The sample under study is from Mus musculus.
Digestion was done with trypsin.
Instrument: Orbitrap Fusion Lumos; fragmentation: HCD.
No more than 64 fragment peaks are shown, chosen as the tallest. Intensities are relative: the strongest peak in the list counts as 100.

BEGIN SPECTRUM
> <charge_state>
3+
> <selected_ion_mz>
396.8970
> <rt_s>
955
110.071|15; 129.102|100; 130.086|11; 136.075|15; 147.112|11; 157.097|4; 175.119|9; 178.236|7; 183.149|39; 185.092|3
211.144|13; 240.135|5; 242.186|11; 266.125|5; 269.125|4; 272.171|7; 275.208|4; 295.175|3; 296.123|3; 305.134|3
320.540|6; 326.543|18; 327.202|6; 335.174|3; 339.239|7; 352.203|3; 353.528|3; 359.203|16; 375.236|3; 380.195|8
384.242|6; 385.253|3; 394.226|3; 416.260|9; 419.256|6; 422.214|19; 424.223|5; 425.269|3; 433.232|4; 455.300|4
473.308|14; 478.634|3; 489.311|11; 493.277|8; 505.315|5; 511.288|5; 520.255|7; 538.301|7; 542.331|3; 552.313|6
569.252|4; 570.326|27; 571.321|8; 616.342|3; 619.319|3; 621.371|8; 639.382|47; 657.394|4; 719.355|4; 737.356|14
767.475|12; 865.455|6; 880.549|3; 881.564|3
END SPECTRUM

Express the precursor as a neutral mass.
1187.669 Da, obtained as 3 × (m/z − 1.00728).

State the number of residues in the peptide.
The peptide is 10 residues long.

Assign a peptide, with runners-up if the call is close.
IPLKPS(ph)PTKK
Certainty: 99%

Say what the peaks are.
y1-18 129.102, y1-17 130.086, y1 147.112, a2 183.149, b2 211.144, y2 275.208, PTK internal 327.202, PLK internal 339.239, y9(3+) 359.203, y7-98(2+) 384.242, y7-18(2+) 424.223, y7(2+) 433.232, y4-18 455.300, y4 473.308, y9-98(2+) 489.311, y9(2+) 538.301, y5-98 542.331, y6-98 639.382, y6-18 719.355, y6 737.356, y7-98 767.475, y7 865.455